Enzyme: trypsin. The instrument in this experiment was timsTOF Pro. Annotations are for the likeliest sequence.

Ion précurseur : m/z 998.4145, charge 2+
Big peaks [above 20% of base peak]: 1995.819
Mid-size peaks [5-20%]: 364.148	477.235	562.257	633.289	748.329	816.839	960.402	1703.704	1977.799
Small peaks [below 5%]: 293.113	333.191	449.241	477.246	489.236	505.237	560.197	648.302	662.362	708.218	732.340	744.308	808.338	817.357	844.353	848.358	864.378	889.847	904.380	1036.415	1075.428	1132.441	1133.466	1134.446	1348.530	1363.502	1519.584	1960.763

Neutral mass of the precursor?
Subtract 1.00728 from the m/z and multiply the result by 2: 1994.814 Da.

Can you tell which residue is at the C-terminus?
Residue: arginine (R).

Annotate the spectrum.
b2 293.113 | y3 333.191 | b3 364.148 | a4 449.241 | b4 477.235 | y5 505.237 | y6 562.257 | y7 633.289 | b6 648.302 | y8 748.329 | y17-17^2+ 808.338 | y17^2+ 816.839 | b8 864.378 | b9-17 904.380 | y10 960.402 | b10 1036.415 | y11 1075.428 | y12 1132.441 | b11 1133.466 | y14 1348.530 | b13 1363.502 | y16 1519.584 | y18 1703.704 | p 1995.819

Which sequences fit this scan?
YEALGNTDGDPDDAGGDSAR
Conf.: near certain
Other contenders: none found

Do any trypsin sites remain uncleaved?
No site was missed.

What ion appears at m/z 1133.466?
Peak m/z 1133.466 -> b11: the first 11 residues (YEALGNTDGDP), charge 1+.

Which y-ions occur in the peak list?
y3, y5, y6, y7, y8, y10, y11, y12, y14, y16, y17 and y18.